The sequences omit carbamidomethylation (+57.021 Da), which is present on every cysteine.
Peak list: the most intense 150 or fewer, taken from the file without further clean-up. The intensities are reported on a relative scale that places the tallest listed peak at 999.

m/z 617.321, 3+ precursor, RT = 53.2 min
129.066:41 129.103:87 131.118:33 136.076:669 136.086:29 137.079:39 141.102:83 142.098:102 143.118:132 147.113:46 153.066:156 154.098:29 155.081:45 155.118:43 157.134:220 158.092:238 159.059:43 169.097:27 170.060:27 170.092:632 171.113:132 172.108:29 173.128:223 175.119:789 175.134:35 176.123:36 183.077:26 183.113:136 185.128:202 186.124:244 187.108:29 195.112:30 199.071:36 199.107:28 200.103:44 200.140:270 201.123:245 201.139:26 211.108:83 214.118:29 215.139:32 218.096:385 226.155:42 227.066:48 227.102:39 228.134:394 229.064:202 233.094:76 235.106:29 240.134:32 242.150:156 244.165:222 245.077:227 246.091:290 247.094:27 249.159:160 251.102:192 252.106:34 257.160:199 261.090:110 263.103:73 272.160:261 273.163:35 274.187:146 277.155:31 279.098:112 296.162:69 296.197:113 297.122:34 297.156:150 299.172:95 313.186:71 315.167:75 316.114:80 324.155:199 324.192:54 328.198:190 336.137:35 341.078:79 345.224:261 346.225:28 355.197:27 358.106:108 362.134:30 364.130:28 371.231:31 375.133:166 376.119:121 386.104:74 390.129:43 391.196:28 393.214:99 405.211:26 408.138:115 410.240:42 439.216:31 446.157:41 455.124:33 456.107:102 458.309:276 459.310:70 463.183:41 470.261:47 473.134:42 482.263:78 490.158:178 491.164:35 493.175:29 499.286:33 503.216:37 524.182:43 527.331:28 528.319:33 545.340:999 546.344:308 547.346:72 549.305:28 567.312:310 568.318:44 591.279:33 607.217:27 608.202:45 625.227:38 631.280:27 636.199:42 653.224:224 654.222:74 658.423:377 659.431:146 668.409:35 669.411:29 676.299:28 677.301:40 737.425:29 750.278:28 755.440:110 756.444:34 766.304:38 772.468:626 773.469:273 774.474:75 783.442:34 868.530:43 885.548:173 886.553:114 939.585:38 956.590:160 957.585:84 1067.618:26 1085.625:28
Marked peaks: 136.076: imm Y; 137.079: imm Y isotope; 143.118: internal AV-CO; 157.134: internal AL-CO; 158.092: y1-NH3; 171.113: internal AV; 172.108: internal QA-CO; 173.128: internal IS-CO; 175.119: y1; 176.123: y1 isotope; 183.113: internal IS-H2O; 185.128: internal AL; 200.103: internal QA; 200.140: internal LN-CO; 201.123: internal IS; 218.096: a2; 227.066: internal ED-H2O; 228.134: internal LN; 229.064: b2-NH3; 233.094: internal ME-CO; 242.150: internal LQ; 245.077: internal ED; 246.091: b2; 247.094: b2 isotope; 249.159: internal YL-CO; 251.102: internal DY-CO; 252.106: internal DY-CO isotope; 257.160: y2-NH3; 261.090: internal ME; 272.160: internal SLA; 273.163: internal SLA isotope; 274.187: y2; 277.155: internal YL; 279.098: internal DY; 297.156: internal NIS-H2O; 299.172: internal ALN; 313.186: internal LQA; 315.167: internal NIS; 328.198: y3-NH3; 345.224: y3; 346.225: y3 isotope; 358.106: b3-NH3; 371.231: internal SLAV; 375.133: b3; 376.119: internal MED; 390.129: internal EDY-H2O; 405.211: internal YLQ; 408.138: internal EDY; 458.309: y4; 459.310: y4 isotope; 473.134: b4-NH3; 490.158: b4; 491.164: b4 isotope; 527.331: y5-H2O; 528.319: y5-NH3; 545.340: y5; 546.344: y5 isotope; 547.346: y5 2nd isotope; 625.227: a5; 636.199: b5-NH3; 653.224: b5; 654.222: b5 isotope; 658.423: y6; 659.431: y6 isotope; 755.440: y7-NH3; 756.444: y7-NH3 isotope; 766.304: b6; 772.468: y7; 773.469: y7 isotope; 774.474: y7 2nd isotope; 868.530: y8-NH3; 885.548: y8; 886.553: y8 isotope; 956.590: y9; 957.585: y9 isotope; 1067.618: y10-NH3
Matches: {"NMEDYLQALNISLAVR": 0.99}
PTMs: none
Molecular formula: C80H132N22O26S
Theoretical neutral mass: 1848.9404 Da
Share of listed intensity explained: 73%
Backbone bonds with an ion: 14 of 15
Source protein: Retinol-binding protein 5 (RBP5, P82980)
Position in protein: 16-31
Organism: Homo sapiens

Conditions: The sample under study is from Homo sapiens. Recorded for this sample: material: urinary exosomes. The digest was prepared with trypsin. The peptide ions were fragmented by HCD.